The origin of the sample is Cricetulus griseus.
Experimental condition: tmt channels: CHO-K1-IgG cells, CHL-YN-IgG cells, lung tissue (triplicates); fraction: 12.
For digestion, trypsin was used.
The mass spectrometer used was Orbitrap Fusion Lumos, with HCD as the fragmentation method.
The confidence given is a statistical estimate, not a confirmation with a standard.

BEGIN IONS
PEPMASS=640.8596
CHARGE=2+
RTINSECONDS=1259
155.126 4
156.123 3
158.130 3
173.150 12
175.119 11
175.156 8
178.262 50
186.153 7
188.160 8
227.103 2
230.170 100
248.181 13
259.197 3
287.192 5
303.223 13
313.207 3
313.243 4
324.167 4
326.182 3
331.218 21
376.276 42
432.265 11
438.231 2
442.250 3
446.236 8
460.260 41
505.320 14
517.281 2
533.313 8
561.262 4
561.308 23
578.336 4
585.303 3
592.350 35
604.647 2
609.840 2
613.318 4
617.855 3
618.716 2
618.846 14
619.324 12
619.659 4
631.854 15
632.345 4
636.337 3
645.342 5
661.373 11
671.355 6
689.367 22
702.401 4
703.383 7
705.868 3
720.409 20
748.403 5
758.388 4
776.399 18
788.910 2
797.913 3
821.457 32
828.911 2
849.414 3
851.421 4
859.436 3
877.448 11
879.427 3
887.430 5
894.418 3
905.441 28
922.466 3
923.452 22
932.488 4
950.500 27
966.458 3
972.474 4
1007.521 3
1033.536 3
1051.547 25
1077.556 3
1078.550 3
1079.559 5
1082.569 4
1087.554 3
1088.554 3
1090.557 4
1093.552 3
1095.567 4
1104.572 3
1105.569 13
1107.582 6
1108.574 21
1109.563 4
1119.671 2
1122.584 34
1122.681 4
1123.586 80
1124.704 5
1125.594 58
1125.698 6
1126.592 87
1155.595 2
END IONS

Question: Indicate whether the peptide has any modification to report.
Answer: Yes. To report: a TMT 6/10/11-plex tag on the N-terminus and a TMT 6/10/11-plex tag on K7.

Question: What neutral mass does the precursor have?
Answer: The expression (m/z − 1.00728) × 2 evaluates to 1279.705 Da.

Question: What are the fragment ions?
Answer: y1 +K[TMT6plex] at 376.28, y2 +E at 505.32, y3 +S at 592.35, y4 +Q at 720.41, y5 +T at 821.46, y6 +E at 950.50, b1 +[TMT6plex]-T at 331.22, b2 +E at 460.26, b3 +T at 561.31, b4 +Q at 689.37, b5 +S at 776.40, b6 +E at 905.44, y4-H2O at 702.40, y4-NH3 at 703.38, y6-H2O at 932.49, b2-H2O at 442.25, b4-H2O at 671.36, b5-H2O at 758.39, b6-H2O at 887.43, a1 at 303.22, a2 at 432.27, a3 at 533.31, a4 at 661.37, a5 at 748.40, a6 at 877.45, precursor-H2O^2 at 631.85, precursor-NH3^2 at 632.35, intact tag at 230.17

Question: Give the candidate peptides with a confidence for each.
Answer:
1) [TMT6plex]-TETQSEK[TMT6plex], near certain

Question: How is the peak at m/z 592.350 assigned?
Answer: Ion: y3. m/z: 592.350. Corresponds to the last 3 residues (SEK), charge 1+.

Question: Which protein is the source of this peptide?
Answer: Rho guanine nucleotide exchange factor 5 isoform X2 (Arhgef5, A0A9J7EX80), residues 1448 to 1454 (shared; other genes: 2).

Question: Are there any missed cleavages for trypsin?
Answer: None were missed.